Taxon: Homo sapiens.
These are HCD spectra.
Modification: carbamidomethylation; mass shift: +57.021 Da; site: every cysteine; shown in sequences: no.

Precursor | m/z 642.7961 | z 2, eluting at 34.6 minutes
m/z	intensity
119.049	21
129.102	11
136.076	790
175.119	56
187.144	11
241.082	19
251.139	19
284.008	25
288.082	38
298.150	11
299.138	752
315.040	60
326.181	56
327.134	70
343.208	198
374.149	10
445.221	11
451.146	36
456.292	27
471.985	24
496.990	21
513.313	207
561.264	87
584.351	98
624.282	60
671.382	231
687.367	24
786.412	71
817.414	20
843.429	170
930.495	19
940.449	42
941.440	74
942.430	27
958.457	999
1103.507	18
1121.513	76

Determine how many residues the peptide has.
Its length is 12 residues.

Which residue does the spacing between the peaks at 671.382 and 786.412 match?
Taking the difference yields 115.030, in agreement with aspartate (D), residue mass 115.027.

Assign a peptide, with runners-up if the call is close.
YYN(+0.98)GDSAGLPAR (very high, 99%)

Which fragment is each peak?
| m/z | ion |
|---|---|
| 958.457 | y10 |
| 136.076 | imm Y |
| 299.138 | a2 |
| 671.382 | y7 |
| 513.313 | y5 |
| 343.208 | y3 |
| 843.429 | y9 |
| 584.351 | y6 |
| 561.264 | y11++ |
| 1121.513 | y11 |
| 786.412 | y8 |
| 327.134 | b2 |
| 175.119 | y1 |
| 326.181 | y3-NH3 |
| 940.449 | y10-H2O |
| 288.082 | int. N(+0.98)GD |
| 451.146 | int. YN(+0.98)GD |
| 456.292 | y4 |
| 1103.507 | y11-H2O |

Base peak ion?
m/z 958.457 is assigned as y10, that is, the last 10 residues (NGDSAGLPAR), charge 1+.

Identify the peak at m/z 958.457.
The peak at m/z 958.457 is assigned to y10, which represents the last 10 residues (NGDSAGLPAR), charge 1+.

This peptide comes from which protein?
Ubiquitin-like modifier-activating enzyme ATG7 (ATG7, O95352), residues 51 to 62.